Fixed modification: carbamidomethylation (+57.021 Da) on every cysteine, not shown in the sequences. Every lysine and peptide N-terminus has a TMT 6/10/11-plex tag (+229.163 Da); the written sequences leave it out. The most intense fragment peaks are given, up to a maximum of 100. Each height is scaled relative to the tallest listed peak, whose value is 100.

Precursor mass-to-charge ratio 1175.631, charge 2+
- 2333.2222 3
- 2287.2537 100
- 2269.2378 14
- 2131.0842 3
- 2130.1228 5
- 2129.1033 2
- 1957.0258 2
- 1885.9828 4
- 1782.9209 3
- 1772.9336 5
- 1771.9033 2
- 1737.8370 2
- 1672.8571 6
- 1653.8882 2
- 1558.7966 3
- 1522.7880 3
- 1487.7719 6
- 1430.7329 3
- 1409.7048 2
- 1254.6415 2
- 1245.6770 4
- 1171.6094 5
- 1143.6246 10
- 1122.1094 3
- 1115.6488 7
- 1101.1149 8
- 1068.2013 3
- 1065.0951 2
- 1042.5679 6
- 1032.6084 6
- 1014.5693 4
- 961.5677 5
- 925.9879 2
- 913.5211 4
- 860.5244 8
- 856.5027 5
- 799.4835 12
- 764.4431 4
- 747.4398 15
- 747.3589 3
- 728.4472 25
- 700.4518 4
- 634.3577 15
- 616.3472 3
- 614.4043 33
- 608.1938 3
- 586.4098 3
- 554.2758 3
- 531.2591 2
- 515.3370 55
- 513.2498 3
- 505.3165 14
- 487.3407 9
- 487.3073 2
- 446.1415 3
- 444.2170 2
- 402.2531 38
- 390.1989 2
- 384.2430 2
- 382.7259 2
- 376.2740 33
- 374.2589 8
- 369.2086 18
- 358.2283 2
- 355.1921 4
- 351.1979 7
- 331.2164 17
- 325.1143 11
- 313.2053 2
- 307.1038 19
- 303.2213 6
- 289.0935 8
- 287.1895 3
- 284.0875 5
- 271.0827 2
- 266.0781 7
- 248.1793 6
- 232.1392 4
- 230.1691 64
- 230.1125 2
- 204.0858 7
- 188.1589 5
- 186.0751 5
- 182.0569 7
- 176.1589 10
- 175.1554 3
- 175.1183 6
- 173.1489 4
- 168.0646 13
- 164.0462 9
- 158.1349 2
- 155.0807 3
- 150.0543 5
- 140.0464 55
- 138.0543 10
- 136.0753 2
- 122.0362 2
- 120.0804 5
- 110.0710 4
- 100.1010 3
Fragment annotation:
mz,ion
376.2740,y1
505.3165,y2
634.3577,y3
747.4398,y4
860.5244,y5
961.5677,y6
1032.6084,y7
331.2164,b1
402.2531,b2
515.3370,b3
614.4043,b4
728.4472,b5
799.4835,b6
856.5027,b7
913.5211,b8
1042.5679,b9
1171.6094,b10
487.3073,y2-H2O
616.3472,y3-H2O
1115.6488,y8-CH4SO
1487.7719,y12-CH4SO
1672.8571,y14-CH4SO
384.2430,b2-H2O
1254.6415,b11-CH4SO
303.2213,a1
374.2589,a2
487.3407,a3
586.4098,a4
700.4518,a5
1014.5693,a9
1143.6246,prec-CH4SO++
230.1691,tag ion
Peptide: TALVNAGGEEM[+15.9949]ATLLEEK, probability 0.99
Modifications: oxidation on M11; Formula: C95[13C]8H174N22[15N]2O35S; Bond coverage: 17 of 17; From protein: Lamin (NEMVEDRAFT_v1g170348, A7SGD1); Measured neutral mass: 2349.247 Da; Order taken from the database: none

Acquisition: This sample is of Nematostella vectensis origin. The sample: material: decellularized mesoglea (extracellular matrix). The proteins had been digested by trypsin. Instrument = Q Exactive.